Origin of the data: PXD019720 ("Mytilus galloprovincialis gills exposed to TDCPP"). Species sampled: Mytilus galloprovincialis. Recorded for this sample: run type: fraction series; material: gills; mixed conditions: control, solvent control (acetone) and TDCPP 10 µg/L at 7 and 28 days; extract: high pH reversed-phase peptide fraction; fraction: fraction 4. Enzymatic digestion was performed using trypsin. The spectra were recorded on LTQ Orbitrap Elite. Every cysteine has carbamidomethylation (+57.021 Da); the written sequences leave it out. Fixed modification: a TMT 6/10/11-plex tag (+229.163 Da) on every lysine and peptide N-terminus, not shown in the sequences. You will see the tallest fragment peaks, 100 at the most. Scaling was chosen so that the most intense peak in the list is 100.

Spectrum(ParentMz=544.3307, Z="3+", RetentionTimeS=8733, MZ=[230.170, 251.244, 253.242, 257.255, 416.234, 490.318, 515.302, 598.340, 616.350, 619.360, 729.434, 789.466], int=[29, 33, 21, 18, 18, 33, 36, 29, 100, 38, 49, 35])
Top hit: DAVTIIGLENK, 0.99
Error: -0.3 ppm
Cleavages seen: 7 of 10
Organism: Mytilus galloprovincialis
Matched peaks: 230.170 tag ion, 416.234 b2, 490.318 y2, 515.302 b3, 598.340 b4-18, 616.350 b4, 619.360 y3, 729.434 b5, 789.466 y5